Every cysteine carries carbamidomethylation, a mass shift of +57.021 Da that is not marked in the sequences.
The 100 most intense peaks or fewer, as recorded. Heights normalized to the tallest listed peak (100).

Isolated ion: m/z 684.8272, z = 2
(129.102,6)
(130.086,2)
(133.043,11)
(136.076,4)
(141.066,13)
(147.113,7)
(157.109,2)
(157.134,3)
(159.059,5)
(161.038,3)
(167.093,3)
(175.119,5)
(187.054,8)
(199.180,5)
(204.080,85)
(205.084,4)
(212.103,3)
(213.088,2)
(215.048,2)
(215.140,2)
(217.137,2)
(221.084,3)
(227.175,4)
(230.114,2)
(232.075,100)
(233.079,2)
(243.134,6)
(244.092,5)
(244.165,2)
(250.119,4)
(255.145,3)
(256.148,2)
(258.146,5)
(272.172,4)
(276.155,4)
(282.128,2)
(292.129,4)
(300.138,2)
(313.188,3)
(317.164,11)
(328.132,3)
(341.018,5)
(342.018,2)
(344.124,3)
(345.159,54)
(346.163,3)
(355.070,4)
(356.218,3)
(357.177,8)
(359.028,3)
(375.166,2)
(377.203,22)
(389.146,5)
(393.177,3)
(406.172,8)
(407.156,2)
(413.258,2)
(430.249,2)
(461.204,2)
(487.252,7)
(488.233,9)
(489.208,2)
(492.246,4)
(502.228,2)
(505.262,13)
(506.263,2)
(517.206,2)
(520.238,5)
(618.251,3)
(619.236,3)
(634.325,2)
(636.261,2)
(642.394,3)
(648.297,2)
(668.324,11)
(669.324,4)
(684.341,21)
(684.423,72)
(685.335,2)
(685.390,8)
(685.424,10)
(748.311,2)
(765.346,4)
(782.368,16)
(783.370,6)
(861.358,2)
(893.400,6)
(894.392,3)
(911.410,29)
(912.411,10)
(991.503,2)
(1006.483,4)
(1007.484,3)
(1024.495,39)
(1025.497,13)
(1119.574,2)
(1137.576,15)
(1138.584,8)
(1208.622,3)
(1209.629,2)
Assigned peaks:
y1-H2O 129.102
y1-NH3 130.086
a1 133.043
Imm-Y 136.076
y1 147.113
internal IL-CO 199.180
a2 204.080
a2 isotope 205.084
internal QT-H2O 212.103
internal LE-CO 215.140
internal IL 227.175
internal QT 230.114
b2 232.075
b2 isotope 233.079
internal LE 243.134
internal EN 244.092
y2-H2O 258.146
y2 276.155
internal YQ 292.129
a3 317.164
b3 345.159
b3 isotope 346.163
internal ILE 356.218
internal LEN 357.177
internal YQT-H2O 375.166
y3 377.203
internal ENY-H2O 389.146
internal YQT 393.177
internal NYQ 406.172
internal ENY 407.156
y4-H2O 487.252
y4-NH3 488.233
y4 505.262
y4 isotope 506.263
internal LENY 520.238
y5 668.324
y5 isotope 669.324
y6-NH3 765.346
y6 782.368
y6 isotope 783.370
y7-H2O 893.400
y7-NH3 894.392
y7 911.410
y7 isotope 912.411
y8-H2O 1006.483
y8-H2O isotope 1007.484
y8 1024.495
y8 isotope 1025.497
y9-H2O 1119.574
y9 1137.576
y9 isotope 1138.584
y10 1208.622
y10 isotope 1209.629
Candidate: CAILENYQTEK [confident]
Elemental formula: C58H93N15O21S; Calculated monoisotopic mass: 1367.6391 Da; Precursor mass error: +0.5 ppm; Backbone bonds with an ion: 10 of 10; Source protein: Serine--tRNA ligase, cytoplasmic (SARS1, P49591); Location: 438-448; Taxon: Homo sapiens; Precursor neutral mass: 1367.640 Da; Residues whose order the peaks leave open: none

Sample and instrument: Source species: Homo sapiens. Sample conditions: clinical group: histologically normal; time: adult; material: monocytes; extract: basic reversed-phase peptide fractionation; method: basic reversed-phase fractionation, LTQ Orbitrap Elite; fraction: 20. Fragmented by HCD.